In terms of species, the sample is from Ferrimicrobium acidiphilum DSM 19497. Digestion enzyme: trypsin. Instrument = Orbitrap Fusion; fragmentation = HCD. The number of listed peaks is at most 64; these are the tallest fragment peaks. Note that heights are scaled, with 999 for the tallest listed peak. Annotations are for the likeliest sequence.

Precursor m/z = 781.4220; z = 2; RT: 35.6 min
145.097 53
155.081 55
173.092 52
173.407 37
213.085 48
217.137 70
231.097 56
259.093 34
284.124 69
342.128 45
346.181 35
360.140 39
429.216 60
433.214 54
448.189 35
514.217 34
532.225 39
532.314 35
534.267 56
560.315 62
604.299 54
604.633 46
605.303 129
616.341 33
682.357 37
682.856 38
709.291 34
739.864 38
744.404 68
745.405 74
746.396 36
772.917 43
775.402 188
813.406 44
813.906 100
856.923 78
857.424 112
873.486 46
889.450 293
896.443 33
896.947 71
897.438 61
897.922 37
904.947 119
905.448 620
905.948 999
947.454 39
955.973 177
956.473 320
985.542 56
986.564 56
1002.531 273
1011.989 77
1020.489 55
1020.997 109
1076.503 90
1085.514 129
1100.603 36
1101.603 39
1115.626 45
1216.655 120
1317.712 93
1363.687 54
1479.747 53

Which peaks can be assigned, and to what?
y4 433.21
y5 +T 534.27
y6 +A 605.30
y8 +GL 775.40
y9 +N 889.45
y10 +L 1002.53
y11 +L 1115.63
y13 +TT 1317.71
b3 +IMT 346.18
b5 +TL 560.32
b12 1216.66
b4-H2O 429.22
a2 217.14
a5 532.31
prec-NH3^2 772.92

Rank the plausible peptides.
* IMTTLLNGLATSNGR [near certain]

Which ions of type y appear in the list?
y4, y5, y6, y8, y9, y10, y11 and y13.

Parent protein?
Beta-ketoadipyl-CoA thiolase (pcaF2, A0A0D8FSY7), residues 352 to 366.

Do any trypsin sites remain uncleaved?
Count: 0.

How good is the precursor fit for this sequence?
Expected m/z 781.4220; deviation 0.0 ppm.